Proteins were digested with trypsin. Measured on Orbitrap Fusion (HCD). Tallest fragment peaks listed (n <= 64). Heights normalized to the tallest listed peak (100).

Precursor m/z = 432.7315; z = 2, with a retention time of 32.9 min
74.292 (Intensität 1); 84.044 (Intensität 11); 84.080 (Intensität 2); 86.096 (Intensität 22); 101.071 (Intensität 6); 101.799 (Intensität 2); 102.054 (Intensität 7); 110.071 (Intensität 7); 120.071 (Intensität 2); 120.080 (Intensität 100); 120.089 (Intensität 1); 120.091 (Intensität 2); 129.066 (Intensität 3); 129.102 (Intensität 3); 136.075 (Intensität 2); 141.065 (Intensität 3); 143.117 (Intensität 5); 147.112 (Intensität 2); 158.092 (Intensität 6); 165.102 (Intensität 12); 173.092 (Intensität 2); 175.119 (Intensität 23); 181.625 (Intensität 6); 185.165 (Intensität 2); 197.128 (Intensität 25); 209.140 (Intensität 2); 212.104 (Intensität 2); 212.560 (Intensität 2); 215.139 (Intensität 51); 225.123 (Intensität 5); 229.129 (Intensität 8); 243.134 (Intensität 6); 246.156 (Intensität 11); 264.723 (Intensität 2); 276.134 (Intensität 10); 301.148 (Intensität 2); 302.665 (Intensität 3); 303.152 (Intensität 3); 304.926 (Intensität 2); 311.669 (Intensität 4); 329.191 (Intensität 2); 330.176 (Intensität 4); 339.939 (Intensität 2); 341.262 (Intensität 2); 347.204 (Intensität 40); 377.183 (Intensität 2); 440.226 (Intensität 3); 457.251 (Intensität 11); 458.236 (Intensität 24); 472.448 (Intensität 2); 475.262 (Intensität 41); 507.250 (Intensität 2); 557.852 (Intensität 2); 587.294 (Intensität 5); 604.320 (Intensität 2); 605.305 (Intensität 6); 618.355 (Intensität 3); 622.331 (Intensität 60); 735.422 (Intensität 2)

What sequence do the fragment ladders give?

The precursor at m/z 432.7315, charge 2+, has a neutral mass of 863.448 Da.

The y ions, taken from the C-terminus, build up from water plus a proton (19.018):
y1 175.119: +156.101 = R
y2 246.156: +71.037 = A
y3 347.204: +101.048 = T
y4 475.262: +128.058 = Q
y5 622.331: +147.069 = F
The whole peptide (MH+) lies 242.12 above the last y ion, matching possibly E + L/I, or K + N

Together the steps give [242.12]FQTAR, with each open stretch written as its mass.

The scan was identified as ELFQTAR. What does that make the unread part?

Gap 242.12 -> EL (242.127)
The whole peptide comes to 863.450 Da, against 863.448 measured.

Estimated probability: 99%
Assigned peaks: 175.12 is y(1), 246.16 is y(2), 347.20 is y(3), 475.26 is y(4), 622.33 is y(5), 311.67 is y(5)^2, 243.13 is b(2), 158.09 is y(1)-17, 229.13 is y(2)-17, 329.19 is y(3)-18, 330.18 is y(3)-17, 457.25 is y(4)-18, 458.24 is y(4)-17, 604.32 is y(5)-18, 605.31 is y(5)-17, 302.67 is y(5)-18^2, 303.15 is y(5)-17^2, 225.12 is b(2)-18, 102.05 is a(1), 215.14 is a(2), 173.09 is internal-TA, 276.13 is internal-FQ, 377.18 is internal-FQT, 84.04 is immonium E-18, 86.10 is immonium L/I, 101.07 is immonium Q, 120.08 is immonium F